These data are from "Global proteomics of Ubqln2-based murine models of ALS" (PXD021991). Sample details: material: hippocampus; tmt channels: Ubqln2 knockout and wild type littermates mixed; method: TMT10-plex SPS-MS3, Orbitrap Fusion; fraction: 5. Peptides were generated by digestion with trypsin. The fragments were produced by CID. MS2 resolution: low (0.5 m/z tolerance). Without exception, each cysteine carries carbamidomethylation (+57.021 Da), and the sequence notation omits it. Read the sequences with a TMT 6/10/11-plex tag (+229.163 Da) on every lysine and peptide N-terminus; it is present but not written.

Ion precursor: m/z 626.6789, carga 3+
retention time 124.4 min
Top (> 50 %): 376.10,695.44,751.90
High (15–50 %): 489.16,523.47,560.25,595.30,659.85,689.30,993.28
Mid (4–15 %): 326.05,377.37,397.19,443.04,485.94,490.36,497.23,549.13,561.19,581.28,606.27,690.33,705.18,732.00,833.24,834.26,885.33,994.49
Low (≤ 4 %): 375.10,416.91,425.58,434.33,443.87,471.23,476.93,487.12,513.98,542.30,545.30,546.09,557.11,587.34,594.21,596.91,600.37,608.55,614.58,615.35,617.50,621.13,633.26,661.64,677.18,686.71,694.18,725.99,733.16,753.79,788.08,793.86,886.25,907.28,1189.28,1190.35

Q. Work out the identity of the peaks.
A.
- 376.10: y1 +K
- 489.16: y2 +L
- 560.25: y3 +A
- 689.30: y4 +E
- 885.33: y6 +PV
- 443.04: y6++
- 523.47: y7++ +C
- 587.34: y8++ +Q
- 606.27: b3 +DNF
- 705.18: b4 +V
- 833.24: b5 +Q
- 993.28: b6 +C
- 497.23: b6++
- 595.30: b8++ +PV
- 659.85: b9++ +E
- 695.44: b10++ +A
- 751.90: b11++ +L
- 561.19: y3 13C
- 690.33: y4 13C
- 834.26: b5 13C
- 886.25: y6 13C

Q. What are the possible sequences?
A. DNFVQCPVEALK
Certainty: 99%
Other contenders: none close

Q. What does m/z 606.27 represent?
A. The peak at m/z 606.27 is assigned to b3, which represents the first 3 residues (DNF), charge 1+.

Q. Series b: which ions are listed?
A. b3, b4, b5, b6, b8, b9, b10 and b11.

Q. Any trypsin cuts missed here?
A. Zero missed sites.